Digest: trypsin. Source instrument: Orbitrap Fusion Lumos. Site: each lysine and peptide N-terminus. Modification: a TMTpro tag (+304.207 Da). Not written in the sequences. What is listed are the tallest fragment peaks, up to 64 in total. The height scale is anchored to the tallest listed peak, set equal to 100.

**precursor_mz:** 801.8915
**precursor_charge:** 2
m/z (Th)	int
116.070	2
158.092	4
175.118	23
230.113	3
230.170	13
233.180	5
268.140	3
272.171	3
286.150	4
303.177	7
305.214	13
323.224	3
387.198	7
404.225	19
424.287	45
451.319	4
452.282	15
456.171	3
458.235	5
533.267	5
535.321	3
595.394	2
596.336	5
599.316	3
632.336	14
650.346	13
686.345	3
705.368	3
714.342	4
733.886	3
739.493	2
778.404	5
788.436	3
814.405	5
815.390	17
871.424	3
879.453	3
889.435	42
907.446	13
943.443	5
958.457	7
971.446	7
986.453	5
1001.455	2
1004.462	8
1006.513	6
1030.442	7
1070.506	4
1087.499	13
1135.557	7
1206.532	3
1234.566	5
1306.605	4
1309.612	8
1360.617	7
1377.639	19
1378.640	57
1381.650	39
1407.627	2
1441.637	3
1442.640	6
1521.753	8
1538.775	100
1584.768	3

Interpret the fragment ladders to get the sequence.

Taking the precursor at m/z 801.8915 with its charge of 2+, we get a neutral mass of 1601.768 Da.

y ladder from the C-terminus, baseline water + proton = 19.018:
y1 175.118: +156.100 = R
y2 303.177: +128.059 = Q
y3 404.225: +101.048 = T
y4 533.267: +129.042 = E
y5 632.336: +99.069 = V
y7 889.435: +257.099 = possibly A + W, or E + Q
y8 1004.462: +115.027 = maybe D
From the end of the y ladder to the whole peptide (MH+): 598.31 = possibly F + M(+15.99), or M + Y, after taking off the terminal +304.21

The b ladder begins at 1.007 (a proton) and is read from the N-terminus:
b1 452.282: +451.275 = F with the terminal +304.21
b2 599.316: +147.034 = M(+15.99)
b3 714.342: +115.026 = maybe D
b5 971.446: +257.104 = possibly A + W, or E + Q
b6 1070.506: +99.060 = V

Putting the steps together: FM(ox)<115.026><257.104>VETQR. This is not a full sequence.

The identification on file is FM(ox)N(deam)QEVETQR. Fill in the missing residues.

The gap of 115.026 is N(deam), calculated 115.027.
The gap of 257.104 is QE, calculated 257.101.
Peptide mass: 1601.768 Da (calculated).

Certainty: 0.99
Explained peaks:
mz,ion
158.092,y1-17
175.118,y1
286.150,y2-17
303.177,y2
305.214,intact tag
387.198,y3-17
404.225,y3
424.287,a1
452.282,b1
533.267,y4
535.321,b2-64
599.316,b2
632.336,y5
650.346,b3-64
686.345,a3
714.342,b3
778.404,b4-64
871.424,y7-18
889.435,y7
907.446,b5-64
971.446,b5
986.453,y8-18
1004.462,y8
1006.513,b6-64
1070.506,b6
1087.499,y9-64
1135.557,b7-64